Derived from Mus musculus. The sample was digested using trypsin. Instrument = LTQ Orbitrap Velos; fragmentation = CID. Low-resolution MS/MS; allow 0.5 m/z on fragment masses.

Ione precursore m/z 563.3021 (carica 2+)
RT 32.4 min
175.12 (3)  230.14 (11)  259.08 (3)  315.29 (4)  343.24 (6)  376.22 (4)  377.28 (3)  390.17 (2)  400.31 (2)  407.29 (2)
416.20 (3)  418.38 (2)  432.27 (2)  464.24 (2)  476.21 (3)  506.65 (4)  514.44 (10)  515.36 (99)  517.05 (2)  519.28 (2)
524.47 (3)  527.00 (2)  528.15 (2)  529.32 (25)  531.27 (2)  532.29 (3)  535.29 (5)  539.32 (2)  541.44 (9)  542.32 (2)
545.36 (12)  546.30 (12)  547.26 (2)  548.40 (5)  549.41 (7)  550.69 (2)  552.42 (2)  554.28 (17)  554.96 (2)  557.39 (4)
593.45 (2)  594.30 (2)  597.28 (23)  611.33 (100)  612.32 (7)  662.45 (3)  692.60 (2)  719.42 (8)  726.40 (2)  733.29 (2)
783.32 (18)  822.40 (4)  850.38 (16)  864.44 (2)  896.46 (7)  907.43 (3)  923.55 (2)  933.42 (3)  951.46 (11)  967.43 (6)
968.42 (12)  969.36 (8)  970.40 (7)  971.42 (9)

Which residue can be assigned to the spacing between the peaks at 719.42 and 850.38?
Subtraction gives 130.96, which matches the residue mass of methionine (M) (131.04).

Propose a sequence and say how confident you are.
- (+229.16)-IGDFGMTR, probability 0.99

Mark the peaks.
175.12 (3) [y1]  230.14 (11) [none]  259.08 (3) [y2-NH3]  315.29 (4) [a1]  343.24 (6) [b1]  376.22 (4) [none]  377.28 (3) [none]  390.17 (2) [none]  400.31 (2) [b2]  407.29 (2) [y3]
416.20 (3) [none]  418.38 (2) [none]  432.27 (2) [none]  464.24 (2) [y4]  476.21 (3) [none]  506.65 (4) [none]  514.44 (10) [none]  515.36 (99) [b3]  517.05 (2) [none]  519.28 (2) [none]
524.47 (3) [none]  527.00 (2) [none]  528.15 (2) [none]  529.32 (25) [none]  531.27 (2) [none]  532.29 (3) [none]  535.29 (5) [none]  539.32 (2) [none]  541.44 (9) [none]  542.32 (2) [none]
545.36 (12) [none]  546.30 (12) [none]  547.26 (2) [none]  548.40 (5) [none]  549.41 (7) [none]  550.69 (2) [none]  552.42 (2) [none]  554.28 (17) [precursor-H2O^2]  554.96 (2) [none]  557.39 (4) [none]
593.45 (2) [none]  594.30 (2) [y5-NH3]  597.28 (23) [none]  611.33 (100) [y5]  612.32 (7) [y5 13C]  662.45 (3) [b4]  692.60 (2) [none]  719.42 (8) [b5]  726.40 (2) [none]  733.29 (2) [none]
783.32 (18) [y7]  822.40 (4) [a6]  850.38 (16) [b6]  864.44 (2) [none]  896.46 (7) [none]  907.43 (3) [none]  923.55 (2) [none]  933.42 (3) [b7-H2O]  951.46 (11) [b7]  967.43 (6) [none]
968.42 (12) [none]  969.36 (8) [none]  970.40 (7) [none]  971.42 (9) [none]

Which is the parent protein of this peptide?
Insulin receptor-related protein (Insrr, Q9WTL4), residues 1131 to 1138 (not unique: other genes encoding it, 2).

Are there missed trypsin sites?
The peptide contains none.